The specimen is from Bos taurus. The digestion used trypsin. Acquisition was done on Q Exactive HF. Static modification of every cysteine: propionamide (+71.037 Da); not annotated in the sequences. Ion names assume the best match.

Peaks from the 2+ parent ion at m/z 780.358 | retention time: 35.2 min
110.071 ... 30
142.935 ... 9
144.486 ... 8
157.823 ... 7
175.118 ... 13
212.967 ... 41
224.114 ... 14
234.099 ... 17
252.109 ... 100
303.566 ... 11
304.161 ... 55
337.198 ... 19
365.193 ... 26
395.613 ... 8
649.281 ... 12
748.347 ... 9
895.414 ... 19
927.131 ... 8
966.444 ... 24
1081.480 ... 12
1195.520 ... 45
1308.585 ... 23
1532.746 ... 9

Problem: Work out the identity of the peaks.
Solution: 175.118 y1, 304.161 y2, 649.281 y5, 748.347 y6, 895.414 y7, 966.444 y8, 1081.480 y9, 1195.520 y10, 252.109 b3, 365.193 b4, 234.099 b3-H2O, 224.114 a3, 337.198 a4, 110.071 H immonium

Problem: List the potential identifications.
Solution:
  GGHINDAFVTEDER, 0.99